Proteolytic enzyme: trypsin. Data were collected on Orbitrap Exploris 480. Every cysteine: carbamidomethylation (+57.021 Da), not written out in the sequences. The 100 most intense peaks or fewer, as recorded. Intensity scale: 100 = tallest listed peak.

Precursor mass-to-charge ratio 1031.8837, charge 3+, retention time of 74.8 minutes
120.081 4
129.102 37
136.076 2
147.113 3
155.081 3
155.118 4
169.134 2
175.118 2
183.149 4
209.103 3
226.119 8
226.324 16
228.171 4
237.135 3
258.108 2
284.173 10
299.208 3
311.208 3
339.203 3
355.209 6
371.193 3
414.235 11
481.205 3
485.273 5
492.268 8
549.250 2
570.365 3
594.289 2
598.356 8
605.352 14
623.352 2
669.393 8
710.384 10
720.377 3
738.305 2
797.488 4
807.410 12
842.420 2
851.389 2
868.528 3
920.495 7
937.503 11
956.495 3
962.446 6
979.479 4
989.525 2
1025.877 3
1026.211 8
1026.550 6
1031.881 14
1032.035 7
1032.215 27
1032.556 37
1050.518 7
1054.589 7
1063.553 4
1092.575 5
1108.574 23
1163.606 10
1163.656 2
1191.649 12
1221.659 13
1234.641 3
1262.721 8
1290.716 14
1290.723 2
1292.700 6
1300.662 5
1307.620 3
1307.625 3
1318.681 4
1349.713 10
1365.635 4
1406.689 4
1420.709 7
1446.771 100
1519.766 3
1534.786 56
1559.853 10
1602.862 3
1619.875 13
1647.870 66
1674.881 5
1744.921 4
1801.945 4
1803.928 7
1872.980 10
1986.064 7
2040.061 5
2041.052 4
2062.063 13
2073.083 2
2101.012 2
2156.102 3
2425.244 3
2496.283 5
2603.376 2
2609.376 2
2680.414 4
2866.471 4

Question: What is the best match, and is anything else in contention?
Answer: KVADALAKAADHVEDLPGALSTLSDLHAHK [99%]

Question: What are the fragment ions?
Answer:
129.102 → y1-H2O
147.113 → y1
155.081 → int. PG
209.103 → int. HA
226.119 → int. PGA
228.171 → b2
237.135 → int. HV
258.108 → int. ADA
284.173 → y2
299.208 → b3
339.203 → int. LPGA
355.209 → y3
371.193 → int. ADAL
414.235 → b4
481.205 → int. DHVE
485.273 → b5
492.268 → y4
570.365 → a6
598.356 → b6
605.352 → y5
669.393 → b7
710.384 → b14^2+
720.377 → y6
797.488 → b8
807.410 → y7
868.528 → b9
920.495 → y8
1025.877 → parent-H2O^3+
1026.211 → parent-NH3^3+
1026.550 → parent-NH3^3+ M+1
1031.881 → parent^3+
1032.215 → parent^3+ M+1
1032.556 → parent^3+ M+2
1054.589 → b11
1108.574 → y10
1163.656 → a12
1191.649 → b12
1221.659 → y11
1262.721 → a13
1290.716 → b13
1292.700 → y12
1349.713 → y13
1446.771 → y14
1534.786 → b15
1559.853 → y15
1619.875 → a16
1647.870 → b16
1674.881 → y16
1744.921 → b17
1801.945 → b18
1803.928 → y17
1872.980 → b19
1986.064 → b20
2040.061 → y19
2041.052 → y19 M+1
2073.083 → b21
2425.244 → y23
2496.283 → y24
2609.376 → y25
2680.414 → y26
2866.471 → y28

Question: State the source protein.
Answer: Hemoglobin subunit alpha-1/2 (Hba1, P01946), residues 62 to 91 (shared; other genes: 4).

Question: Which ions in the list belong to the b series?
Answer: b2, b3, b4, b5, b6, b7, b8, b9, b11, b12, b13, b14, b15, b16, b17, b18, b19, b20 and b21.

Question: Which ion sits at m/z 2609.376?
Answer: Peak m/z 2609.376 -> y25: the last 25 residues (LAKAADHVEDLPGALSTLSDLHAHK), charge 1+.